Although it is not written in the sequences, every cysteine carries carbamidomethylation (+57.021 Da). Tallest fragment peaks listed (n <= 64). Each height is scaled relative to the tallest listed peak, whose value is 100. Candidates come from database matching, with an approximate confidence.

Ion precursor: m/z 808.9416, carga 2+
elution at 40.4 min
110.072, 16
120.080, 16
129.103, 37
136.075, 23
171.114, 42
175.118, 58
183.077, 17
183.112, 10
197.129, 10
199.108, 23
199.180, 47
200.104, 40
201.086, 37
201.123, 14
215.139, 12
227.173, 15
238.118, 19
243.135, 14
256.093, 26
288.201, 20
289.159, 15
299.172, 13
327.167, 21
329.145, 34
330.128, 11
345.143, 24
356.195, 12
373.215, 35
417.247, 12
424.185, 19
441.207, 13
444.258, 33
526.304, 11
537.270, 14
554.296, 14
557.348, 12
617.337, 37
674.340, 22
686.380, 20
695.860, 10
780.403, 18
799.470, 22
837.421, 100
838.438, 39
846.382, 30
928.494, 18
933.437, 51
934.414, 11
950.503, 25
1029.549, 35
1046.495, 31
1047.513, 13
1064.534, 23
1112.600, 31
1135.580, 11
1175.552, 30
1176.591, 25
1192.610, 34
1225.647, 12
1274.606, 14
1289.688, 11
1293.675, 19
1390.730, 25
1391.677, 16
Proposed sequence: LLPTGANLGYGTAVNR
How sure: 0.99
Modifications: none
Calculated mass: 1615.8682 Da
Explained intensity: 36%
Bonds covered: 11 of 15
Measured neutral mass: 1615.869 Da
Annotation:
  175.118 y1
  289.159 y2
  617.337 y6
  780.403 y7
  837.421 y8
  950.503 y9
  1064.534 y10
  1135.580 y11
  1192.610 y12
  1293.675 y13
  1390.730 y14
  695.860 y14²⁺
  227.173 b2
  1047.513 y10-NH3
  199.180 a2
  299.172 int(ANL)
  327.167 int(PTGA)
  356.195 int(GANL)
  441.207 int(PTGAN)
  554.296 int(PTGANL)
  136.075 imm. Y

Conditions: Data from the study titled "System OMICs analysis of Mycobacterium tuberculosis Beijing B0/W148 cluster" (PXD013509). The sample was obtained from Mycobacterium tuberculosis. Recorded for this sample: material: cells; medium: Middlebrook 7H9 with OADC; extract: whole-cell lysate, in-gel trypsin digest. The sample was digested using trypsin. The experiment used Q Exactive as its mass spectrometer.